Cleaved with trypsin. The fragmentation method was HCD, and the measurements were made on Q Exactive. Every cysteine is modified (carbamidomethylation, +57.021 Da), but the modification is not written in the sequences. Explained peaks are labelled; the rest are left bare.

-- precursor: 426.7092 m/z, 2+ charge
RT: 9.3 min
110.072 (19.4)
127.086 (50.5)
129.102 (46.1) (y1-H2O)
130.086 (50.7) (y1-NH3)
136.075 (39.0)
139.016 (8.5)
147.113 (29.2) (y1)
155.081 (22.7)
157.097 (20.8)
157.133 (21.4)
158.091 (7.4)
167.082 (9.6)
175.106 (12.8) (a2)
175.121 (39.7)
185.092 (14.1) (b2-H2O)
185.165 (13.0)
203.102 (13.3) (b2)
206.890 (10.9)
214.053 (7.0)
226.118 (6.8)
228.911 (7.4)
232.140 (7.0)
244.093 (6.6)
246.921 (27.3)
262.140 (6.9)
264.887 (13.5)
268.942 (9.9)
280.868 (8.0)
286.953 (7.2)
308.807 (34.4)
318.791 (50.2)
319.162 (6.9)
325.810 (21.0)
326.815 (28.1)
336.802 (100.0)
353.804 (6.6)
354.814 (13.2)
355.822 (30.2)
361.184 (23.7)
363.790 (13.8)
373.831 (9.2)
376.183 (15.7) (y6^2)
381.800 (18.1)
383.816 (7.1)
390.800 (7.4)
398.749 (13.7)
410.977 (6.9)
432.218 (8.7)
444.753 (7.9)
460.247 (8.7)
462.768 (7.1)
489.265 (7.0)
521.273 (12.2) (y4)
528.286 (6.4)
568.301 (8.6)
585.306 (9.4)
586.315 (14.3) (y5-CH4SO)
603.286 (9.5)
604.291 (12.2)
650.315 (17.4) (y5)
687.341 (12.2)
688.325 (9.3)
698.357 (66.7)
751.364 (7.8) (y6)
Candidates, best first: {"TTENM[Oxidation]LK": 0.90}
Mods: oxidation on M5; Calculated monoisotopic mass: 851.4059 Da; Precursor error: -2.4 ppm; Cleavages seen: 4 of 6; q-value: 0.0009; Measured neutral mass: 851.404 Da; Residues the ladder does not order: N4-L6